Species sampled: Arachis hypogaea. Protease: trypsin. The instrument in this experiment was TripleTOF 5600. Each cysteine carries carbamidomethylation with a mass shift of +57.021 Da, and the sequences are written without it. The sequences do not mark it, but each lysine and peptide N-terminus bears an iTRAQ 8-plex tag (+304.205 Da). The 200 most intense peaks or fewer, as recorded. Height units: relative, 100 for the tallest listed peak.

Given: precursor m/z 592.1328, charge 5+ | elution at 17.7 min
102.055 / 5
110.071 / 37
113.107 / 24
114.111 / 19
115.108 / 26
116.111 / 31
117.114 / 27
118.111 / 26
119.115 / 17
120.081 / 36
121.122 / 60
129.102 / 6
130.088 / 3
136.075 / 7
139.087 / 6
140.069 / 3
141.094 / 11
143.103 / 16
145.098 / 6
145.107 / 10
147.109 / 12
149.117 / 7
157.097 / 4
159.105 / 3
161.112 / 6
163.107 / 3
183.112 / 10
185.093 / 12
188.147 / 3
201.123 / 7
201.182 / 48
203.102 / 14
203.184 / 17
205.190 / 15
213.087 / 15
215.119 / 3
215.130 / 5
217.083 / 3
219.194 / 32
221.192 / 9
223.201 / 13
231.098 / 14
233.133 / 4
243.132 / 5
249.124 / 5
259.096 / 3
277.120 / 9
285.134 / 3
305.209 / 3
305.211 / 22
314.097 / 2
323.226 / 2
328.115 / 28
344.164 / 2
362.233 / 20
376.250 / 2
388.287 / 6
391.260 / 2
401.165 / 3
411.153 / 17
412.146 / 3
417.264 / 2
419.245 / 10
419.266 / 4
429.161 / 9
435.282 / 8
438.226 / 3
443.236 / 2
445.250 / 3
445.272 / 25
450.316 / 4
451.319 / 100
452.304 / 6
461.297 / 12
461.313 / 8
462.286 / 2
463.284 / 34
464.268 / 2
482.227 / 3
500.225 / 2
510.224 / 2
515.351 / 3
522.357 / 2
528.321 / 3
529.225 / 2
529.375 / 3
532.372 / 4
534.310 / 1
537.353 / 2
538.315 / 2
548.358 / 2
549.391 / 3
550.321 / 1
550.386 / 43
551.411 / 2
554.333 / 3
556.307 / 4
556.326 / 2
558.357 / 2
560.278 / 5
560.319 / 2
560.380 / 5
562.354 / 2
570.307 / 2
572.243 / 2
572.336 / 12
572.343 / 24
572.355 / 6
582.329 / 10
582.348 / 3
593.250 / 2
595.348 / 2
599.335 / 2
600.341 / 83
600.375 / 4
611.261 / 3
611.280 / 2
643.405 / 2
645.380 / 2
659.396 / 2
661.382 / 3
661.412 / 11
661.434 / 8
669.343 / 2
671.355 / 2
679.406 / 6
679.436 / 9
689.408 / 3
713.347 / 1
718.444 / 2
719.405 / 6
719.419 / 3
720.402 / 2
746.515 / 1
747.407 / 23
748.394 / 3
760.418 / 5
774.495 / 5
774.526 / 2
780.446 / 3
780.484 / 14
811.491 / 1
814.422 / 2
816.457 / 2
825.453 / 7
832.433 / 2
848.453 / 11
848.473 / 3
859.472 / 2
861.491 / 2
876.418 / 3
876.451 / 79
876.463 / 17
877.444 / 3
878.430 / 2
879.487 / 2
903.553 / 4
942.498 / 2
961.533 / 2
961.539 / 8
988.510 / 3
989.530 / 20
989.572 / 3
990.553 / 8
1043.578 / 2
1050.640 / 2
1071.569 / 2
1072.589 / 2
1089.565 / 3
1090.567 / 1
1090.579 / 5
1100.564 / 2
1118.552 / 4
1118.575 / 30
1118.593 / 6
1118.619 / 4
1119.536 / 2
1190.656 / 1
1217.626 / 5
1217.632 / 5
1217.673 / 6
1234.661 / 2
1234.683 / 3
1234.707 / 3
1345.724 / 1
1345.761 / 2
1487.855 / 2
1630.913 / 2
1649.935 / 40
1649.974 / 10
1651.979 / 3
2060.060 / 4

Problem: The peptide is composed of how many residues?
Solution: The peptide is 18 residues long.

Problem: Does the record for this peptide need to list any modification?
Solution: None to report.

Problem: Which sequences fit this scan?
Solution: GTHFEIEVKPDDTVTEVK (confidence 99%)

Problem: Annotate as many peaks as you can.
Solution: 451.319 y1 | 600.341 b3 | 876.451 b5 | 121.122 tag reporter | 550.386 y2 | 1649.935 b9 | 110.071 immonium H | 463.284 b2 | 116.111 tag reporter | 1118.575 b7 | 328.115 PDD internal | 117.114 tag reporter | 118.111 tag reporter | 115.108 tag reporter | 445.272 b2-H2O | 113.107 tag reporter | 572.343 a3 | 747.407 b4 | 305.211 tag ion | 362.233 b1 | 989.530 b6 | 114.111 tag reporter | 119.115 tag reporter | 213.087 PD internal | 231.098 TE internal | 203.102 TE-CO internal | 780.484 y4 | 185.093 PD-CO internal | 848.453 a5 | 661.412 y3-H2O | 582.329 b3-H2O | 183.112 TV-H2O internal | 429.161 PDDT internal | 679.436 y3 | 277.120 FE internal | 961.539 a6 | 435.282 a2 | 201.123 TV internal | 249.124 FE-CO internal | 1090.579 a7 | 102.055 immonium E | 243.132 EI internal | 1217.632 b8 | 760.418 KPDD internal | 2060.060 b13-H2O | 532.372 y2-H2O | 285.134 HF internal | 217.083 DT internal | 719.419 a4 | 1100.564 b7-H2O | 816.457 b9-H2O²⁺ | 861.491 y10-H2O²⁺

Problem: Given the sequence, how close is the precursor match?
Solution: Error in ppm: -1.5 (calculated m/z 592.1337).

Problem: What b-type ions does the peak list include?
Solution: b1, b2, b3, b4, b5, b6, b7, b8 and b9.